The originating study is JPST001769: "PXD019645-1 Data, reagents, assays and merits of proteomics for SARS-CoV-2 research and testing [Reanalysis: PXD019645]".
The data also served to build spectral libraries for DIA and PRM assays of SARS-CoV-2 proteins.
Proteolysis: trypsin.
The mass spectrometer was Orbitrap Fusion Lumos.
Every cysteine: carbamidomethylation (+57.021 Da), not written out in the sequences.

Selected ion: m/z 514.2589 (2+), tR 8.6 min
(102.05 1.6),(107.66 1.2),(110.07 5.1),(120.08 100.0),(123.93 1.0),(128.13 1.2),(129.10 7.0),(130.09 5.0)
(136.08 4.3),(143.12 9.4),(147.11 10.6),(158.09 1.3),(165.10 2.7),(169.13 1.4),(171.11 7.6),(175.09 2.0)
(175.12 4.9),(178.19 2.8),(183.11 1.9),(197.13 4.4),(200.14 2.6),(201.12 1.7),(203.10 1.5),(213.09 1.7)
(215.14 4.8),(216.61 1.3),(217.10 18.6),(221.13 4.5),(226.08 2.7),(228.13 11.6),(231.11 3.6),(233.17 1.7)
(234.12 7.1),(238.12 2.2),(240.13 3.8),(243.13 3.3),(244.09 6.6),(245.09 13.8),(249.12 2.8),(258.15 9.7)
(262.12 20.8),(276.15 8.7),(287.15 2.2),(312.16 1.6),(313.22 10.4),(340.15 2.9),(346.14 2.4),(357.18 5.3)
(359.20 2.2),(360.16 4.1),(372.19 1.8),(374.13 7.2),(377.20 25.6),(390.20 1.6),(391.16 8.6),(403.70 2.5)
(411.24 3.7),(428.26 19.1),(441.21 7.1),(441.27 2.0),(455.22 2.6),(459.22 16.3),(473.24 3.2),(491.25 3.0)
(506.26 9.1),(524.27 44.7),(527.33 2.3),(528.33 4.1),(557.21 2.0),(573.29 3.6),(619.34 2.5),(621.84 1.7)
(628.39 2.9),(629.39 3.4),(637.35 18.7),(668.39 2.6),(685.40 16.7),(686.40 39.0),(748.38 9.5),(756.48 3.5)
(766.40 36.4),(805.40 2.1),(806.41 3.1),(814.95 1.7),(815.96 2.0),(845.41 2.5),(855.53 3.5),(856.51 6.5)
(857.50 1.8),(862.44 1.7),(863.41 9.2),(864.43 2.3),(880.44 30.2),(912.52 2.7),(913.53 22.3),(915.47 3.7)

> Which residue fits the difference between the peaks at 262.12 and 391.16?
A difference of 129.04 is observed; it matches glutamate (E), residue mass 129.04.

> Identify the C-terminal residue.
It is lysine (K).

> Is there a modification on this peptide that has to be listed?
No modifications to list.

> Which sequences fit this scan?
#1 FNEIFTEK (99%)

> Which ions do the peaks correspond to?
147.11 = y1; 276.15 = y2; 377.20 = y3; 524.27 = y4; 637.35 = y5; 766.40 = y6; 880.44 = y7; 262.12 = b2; 391.16 = b3; 129.10 = y1-H2O; 130.09 = y1-NH3; 258.15 = y2-H2O; 506.26 = y4-H2O; 619.34 = y5-H2O; 748.38 = y6-H2O; 863.41 = y7-NH3; 245.09 = b2-NH3; 374.13 = b3-NH3; 234.12 = a2; 215.14 = int EI-CO; 221.13 = int FT-CO; 226.08 = int NE-H2O; 231.11 = int FT-H2O; 243.13 = int EI; 244.09 = int NE; 249.12 = int FT; 357.18 = int NEI; 372.19 = int EIF-H2O; 390.20 = int EIF; 491.25 = int EIFT; 102.05 = imm E; 120.08 = imm F

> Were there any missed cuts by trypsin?
There are none.

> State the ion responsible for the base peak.
At m/z 120.08: imm F, corresponding to the immonium ion of phenylalanine.

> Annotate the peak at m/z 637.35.
m/z 637.35 = y5; the last 5 residues (IFTEK), charge 1+.